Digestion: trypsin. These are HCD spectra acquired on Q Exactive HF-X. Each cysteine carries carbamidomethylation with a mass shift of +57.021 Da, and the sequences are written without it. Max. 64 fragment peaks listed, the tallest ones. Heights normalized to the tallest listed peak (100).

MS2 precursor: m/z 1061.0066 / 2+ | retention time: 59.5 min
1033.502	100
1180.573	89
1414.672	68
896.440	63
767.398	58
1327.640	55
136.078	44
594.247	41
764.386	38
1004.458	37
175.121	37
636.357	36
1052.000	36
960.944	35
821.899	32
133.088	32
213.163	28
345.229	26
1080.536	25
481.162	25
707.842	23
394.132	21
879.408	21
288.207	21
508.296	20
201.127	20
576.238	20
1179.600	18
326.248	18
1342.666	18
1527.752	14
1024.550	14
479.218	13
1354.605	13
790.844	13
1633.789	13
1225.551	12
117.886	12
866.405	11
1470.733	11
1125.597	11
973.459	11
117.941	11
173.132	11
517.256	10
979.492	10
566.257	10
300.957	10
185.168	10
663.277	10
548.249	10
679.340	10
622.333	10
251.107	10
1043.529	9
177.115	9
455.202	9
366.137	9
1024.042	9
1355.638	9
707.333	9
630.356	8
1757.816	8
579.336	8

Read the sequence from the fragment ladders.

A precursor at m/z 1061.0066 with charge 2+ means a neutral mass of 2119.999 Da.

We read the y series from the C-terminus, starting from water plus a proton (19.018):
y1 175.121: +156.103 = R
y2 288.207: +113.086 = L/I
y3 345.229: +57.022 = G
y4 508.296: +163.067 = Y
y5 579.336: +71.040 = A
y6 636.357: +57.021 = G
y7 767.398: +131.041 = M
y8 896.440: +129.042 = E
y9 1033.502: +137.062 = H
y10 1180.573: +147.071 = F
y11 1327.640: +147.067 = F
y12 1414.672: +87.032 = S
y13 1527.752: +113.080 = L/I
y15 1757.816: +230.064 = tentatively D + D
From the final y ion to the whole peptide (MH+): 363.19 = an open gap

The b ions, taken from the N-terminus, build up from a proton (1.007):
b2 201.127: +200.120 = possibly L/I + S, or T + V
b4 479.218: +278.091 = possibly D + Y, or F + M, or M + M(+15.99)
b5 594.247: +115.029 = D
b6 707.333: +113.086 = L/I
b(n) 1354.605: +647.272 = an open gap

Joining the ladders at b 201.127 and y 1757.816: 163.07 = Y
Joining the ladders at b 479.218 and y 1757.816: 115.02 = D

Sequence with mass gaps: {200.120}YDDLSFFHEMGAYGLR. L = Leu or Ile.

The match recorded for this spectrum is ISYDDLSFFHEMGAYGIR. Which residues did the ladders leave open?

IS accounts for the 200.120 gap (calc. 200.116).
Total: 2119.967 Da calculated, 2119.999 Da from the precursor.

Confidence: 99%
Interpreted peaks: 136.078 -> imm Y, 173.132 -> a2, 175.121 -> y1, 201.127 -> b2, 251.107 -> SY internal, 288.207 -> y2, 345.229 -> y3, 366.137 -> SYD internal, 394.132 -> YDD internal, 479.218 -> b4, 481.162 -> SYDD internal, 508.296 -> y4, 517.256 -> y9++, 566.257 -> a5, 576.238 -> b5-H2O, 579.336 -> y5, 594.247 -> b5, 636.357 -> y6, 679.340 -> a6, 707.333 -> b6, 707.842 -> y12++, 764.386 -> y13++, 767.398 -> y7, 821.899 -> y14++, 879.408 -> y15++, 896.440 -> y8, 960.944 -> y16++, 1004.458 -> y17++, 1033.502 -> y9, 1052.000 -> prec-H2O++, 1180.573 -> y10, 1327.640 -> y11, 1354.605 -> b11, 1414.672 -> y12, 1527.752 -> y13, 1757.816 -> y15
Probably mixed in: VLLYYQYVTIEDGAEFAK/2 at m/z 1061.55, with 213.163 -> b2, 326.248 -> b3, 866.405 -> y8, 979.492 -> y9, 1080.536 -> y10, 1179.600 -> y11, 1342.666 -> y12, 1470.733 -> y13, 1633.789 -> y14